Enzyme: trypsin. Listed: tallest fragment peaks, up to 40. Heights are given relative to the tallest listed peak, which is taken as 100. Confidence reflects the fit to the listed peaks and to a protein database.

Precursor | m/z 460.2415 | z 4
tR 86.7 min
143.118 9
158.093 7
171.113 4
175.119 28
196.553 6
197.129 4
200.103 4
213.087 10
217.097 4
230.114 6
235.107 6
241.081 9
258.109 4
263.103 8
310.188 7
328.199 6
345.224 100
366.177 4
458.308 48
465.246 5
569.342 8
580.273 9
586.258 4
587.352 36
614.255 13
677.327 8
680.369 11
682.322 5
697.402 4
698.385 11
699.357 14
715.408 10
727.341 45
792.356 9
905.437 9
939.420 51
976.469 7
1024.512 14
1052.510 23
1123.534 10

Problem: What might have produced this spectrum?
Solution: FDVDHLPDLAQELGIR [99%]

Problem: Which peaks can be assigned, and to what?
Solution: y3 (345.22); b8 (939.42); y4 (458.31); b6 (727.34); y5 (587.35); y1 (175.12); b9 (1052.51); a9 (1024.51); b5 (614.26); y6-17 (698.39); b10 (1123.53); y6 (715.41); int. PD (213.09); int. LG-28 (143.12); b2 (263.10); y5-18 (569.34); y1-17 (158.09); y3-17 (328.20); int. QE-28 (230.11); a2 (235.11); int. VDHL (465.25); a5 (586.26); int. AQ (200.10); int. QE (258.11); int. DHL (366.18); y6-18 (697.40); int. LG (171.11)

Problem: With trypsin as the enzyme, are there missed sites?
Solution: It has none.

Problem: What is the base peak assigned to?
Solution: The ion y3 gives the peak at m/z 345.224; it corresponds to the last 3 residues (GIR), charge 1+.

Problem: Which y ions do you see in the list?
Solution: y1, y3, y4, y5 and y6.

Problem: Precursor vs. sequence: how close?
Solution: m/z (calc) = 460.2415; error = -0.1 ppm.